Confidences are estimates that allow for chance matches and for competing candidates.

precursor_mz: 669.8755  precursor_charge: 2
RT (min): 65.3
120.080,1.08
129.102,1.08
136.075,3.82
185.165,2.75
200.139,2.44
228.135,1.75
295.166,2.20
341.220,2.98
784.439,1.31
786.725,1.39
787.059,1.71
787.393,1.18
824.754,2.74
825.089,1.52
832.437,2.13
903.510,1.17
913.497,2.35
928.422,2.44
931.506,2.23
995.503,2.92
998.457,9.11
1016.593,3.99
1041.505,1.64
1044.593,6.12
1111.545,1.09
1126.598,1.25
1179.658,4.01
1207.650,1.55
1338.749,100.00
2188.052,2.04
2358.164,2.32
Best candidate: VIDDRGKFIYI
Estimated confidence: highly likely
Chemical formula: C63H99N15O17 | Calculated monoisotopic mass: 1337.7343 Da | Cleavages seen: 5 of 10 | Protein match: DDRGK domain-containing protein 1 (DDRGK1, Q96HY6) | Organism: Homo sapiens | Observed mass: 1337.736 Da | Order not fixed by the main ion series: V1-I2, D3-K7
Fragment ions: 120.080 is imm. F; 136.075 is imm. Y; 185.165 is a2; 295.166 is y2; 784.439 is b7; 903.510 is a8; 913.497 is b8-H2O; 931.506 is b8; 1016.593 is a9; 1044.593 is b9; 1126.598 is y9; 1179.658 is a10; 1207.650 is b10; 1338.749 is p

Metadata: Organism: Homo sapiens. Experimental condition: run type: fraction series; strain: SK-N-MC expressing HLA-A*02:01; material: cells; health: Ewing sarcoma; treatment: untreated; extract: HLA class I peptides (bb7.2 immunoprecipitation); fraction: 5. No protease step here; the peptides were measured undigested. Spectra from Orbitrap Fusion.